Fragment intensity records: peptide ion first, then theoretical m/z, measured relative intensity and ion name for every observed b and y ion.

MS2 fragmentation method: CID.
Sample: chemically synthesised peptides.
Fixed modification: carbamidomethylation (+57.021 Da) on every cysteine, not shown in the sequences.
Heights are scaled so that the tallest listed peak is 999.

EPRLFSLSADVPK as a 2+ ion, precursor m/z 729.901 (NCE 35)
1329.753  1 y12
1312.690  2 b12
1232.700  1 y11
1215.637  118 b11
1116.568  88 b10
1076.599  5 y10
1001.541  6 b9
963.515  3 y9
930.504  4 b8
843.472  7 b7
816.446  5 y8
665.380  999 y12++
656.848  18 b12++
643.356  5 b5
616.854  17 y11++
616.330  17 y6
608.322  3 b11++
558.788  4 b10++
538.803  1 y10++
529.298  4 y5
501.274  2 b9++
496.288  2 b4
482.261  1 y9++
458.261  3 y4
422.240  1 b7++
383.204  1 b3
365.211  1 y7++
343.234  44 y3
244.166  51 y2
227.103  2 b2

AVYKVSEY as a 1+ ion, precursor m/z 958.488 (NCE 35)
887.451  9 y7
788.383  345 y6
777.414  999 b7
648.372  299 b6
625.319  210 y5
561.340  935 b5
497.224  14 y4
462.271  185 b4
398.156  10 y3
334.176  47 b3
311.124  2 y2

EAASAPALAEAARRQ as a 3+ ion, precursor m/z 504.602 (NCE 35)
1240.676  1 y12
985.554  1 y9
982.484  1 b11
801.433  3 y7
782.404  1 b9
730.395  2 y6
711.367  1 b8
683.365  66 b14++
656.360  87 y13++
620.841  148 y12++
605.315  1 b13++
601.353  2 y5
598.283  2 b7
577.325  245 y11++
541.807  999 y10++
530.316  1 y4
527.246  1 b6
459.279  6 y3
457.762  6 y8++
430.193  5 b5
401.220  12 y7++
365.701  4 y6++
359.156  4 b4
303.178  1 y2
301.180  1 y5++
272.124  2 b3
265.662  1 y4++
230.143  1 y3++
201.087  4 b2
152.092  1 y2++
147.076  3 y1

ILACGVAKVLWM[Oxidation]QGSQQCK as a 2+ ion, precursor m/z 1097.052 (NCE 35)
1966.930  7 y17
1895.892  8 y16
1886.962  54 b17
1758.903  98 b16
1735.862  46 y15
1678.840  13 y14
1630.844  61 b15
1579.772  251 y13
1543.812  58 b14
1508.735  281 y12
1486.791  134 b13
1380.640  534 y11
1358.732  308 b12
1281.571  659 y10
1211.697  801 b11
1168.487  738 y9
1040.510  150 y18++
1025.618  999 b10
983.968  412 y17++
982.408  609 y8
948.450  207 y16++
943.984  72 b17++
912.534  863 b9
868.435  99 y15++
839.924  48 y14++
835.373  162 y7
813.465  221 b8
790.390  79 y13++
772.410  29 b14++
743.899  25 b13++
707.314  416 y6
685.370  196 b7
650.293  164 y5
641.289  76 y10++
614.333  173 b6
606.352  5 b11++
563.261  95 y4
515.265  26 b5
513.312  20 b10++
458.243  34 b4
435.202  41 y3
307.143  16 y2

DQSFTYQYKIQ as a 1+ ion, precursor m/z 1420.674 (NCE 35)
1305.647  92 y10
1274.605  999 b10
1177.589  62 y9
1161.521  166 b9
1090.557  55 y8
1033.426  440 b8
943.488  79 y7
870.363  257 b7
842.441  163 y6
742.304  137 b6
679.377  232 y5
579.241  104 b5
551.319  249 y4
478.193  13 b4

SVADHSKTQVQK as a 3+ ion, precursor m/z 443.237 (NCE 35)
1053.532  1 b10
955.532  1 y8
954.464  1 b9
826.405  1 b8
818.473  10 y7
731.441  5 y6
725.358  12 b7
620.836  50 y11++
603.346  27 y5
597.263  3 b6
591.299  23 b11++
571.302  999 y10++
527.270  15 b10++
510.231  12 b5
502.298  11 y4
478.270  180 y8++
409.740  33 y7++
374.240  16 y3
373.172  10 b4
366.224  4 y6++
363.182  4 b7++
302.177  13 y5++
299.135  1 b6++
275.171  7 y2
258.145  15 b3
251.653  1 y4++
187.108  160 b2
147.113  10 y1
138.089  1 y2++

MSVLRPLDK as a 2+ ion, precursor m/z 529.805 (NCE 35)
927.562  586 y8
912.497  999 b8
840.530  566 y7
797.470  365 b7
741.462  867 y6
684.386  21 b6
628.378  585 y5
587.333  740 b5
472.277  621 y4
464.285  737 y8++
456.752  58 b8++
431.232  38 b4
420.769  677 y7++
399.239  14 b7++
375.224  25 y3
371.235  40 y6++
342.697  9 b6++
318.148  150 b3
314.692  12 y5++
294.170  3 b5++
262.140  158 y2
236.642  3 y4++
219.080  141 b2

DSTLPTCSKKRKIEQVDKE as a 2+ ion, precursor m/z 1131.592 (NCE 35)
1987.028  27 b17
1959.069  3 y16
1872.001  17 b16
1845.985  61 y15
1772.932  10 b15
1748.932  7 y14
1647.885  5 y13
1644.874  104 b14
1515.831  63 b13
1487.854  39 y12
1402.747  38 b12
1400.822  32 y11
1274.652  24 b11
1272.727  47 y10
1144.632  55 y9
1118.551  33 b10
1074.078  933 y18++
1058.065  596 b18++
1030.562  22 y17++
994.018  999 b17++
990.456  24 b9
988.531  63 y8
980.038  47 y16++
936.504  468 b16++
923.496  210 y15++
886.970  72 b15++
860.436  38 y7
824.446  16 y13++
775.329  10 b7
758.419  10 b13++
747.352  58 y6
744.431  3 y12++
701.877  5 b12++
700.915  4 y11++
618.309  32 y5
490.251  22 y4
417.198  3 b4
391.182  9 y3

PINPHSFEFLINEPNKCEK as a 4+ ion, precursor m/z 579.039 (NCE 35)
1391.699  6 y11
1182.594  22 b10
1131.546  15 y9
1084.017  2 b18++
1069.510  32 b9
1052.002  4 y17++
1019.496  17 b17++
1018.462  43 y8
994.980  40 y16++
946.454  106 y15++
939.481  11 b16++
922.442  40 b8
904.419  47 y7
877.925  653 y14++
834.409  277 y13++
793.399  68 b7
775.377  339 y6
769.886  185 b13++
760.874  760 y12++
705.364  238 b12++
696.353  999 y11++
680.000  106 b17+++
678.324  119 y5
648.343  91 b11++
646.331  166 b6
622.819  250 y10++
591.801  269 b10++
585.619  49 y14+++
564.281  546 y4
559.299  417 b5
556.608  389 y13+++
535.259  406 b9++
509.735  154 y8++
464.571  136 y11+++
461.725  115 b8++
452.713  82 y7++
436.186  110 y3
422.240  38 b4
415.548  56 y10+++
397.203  81 b7++
388.192  231 y6++
340.159  65 y8+++
339.666  19 y5++
325.187  112 b3
323.669  155 b6++
302.145  31 y7+++
280.153  126 b5++
276.155  35 y2
259.130  11 y6+++
211.144  165 b2

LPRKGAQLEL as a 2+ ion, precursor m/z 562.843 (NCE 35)
1011.595  33 y9
993.584  56 b9
914.542  15 y8
864.541  226 b8
758.441  70 y7
751.457  166 b7
623.399  60 b6
573.324  19 y5
506.301  961 y9++
502.287  32 y4
497.296  999 b9++
495.340  139 b4
457.775  70 y8++
432.774  391 b8++
376.232  167 b7++
374.229  59 y3
367.245  125 b3
312.203  36 b6++
261.145  82 y2
211.144  18 b2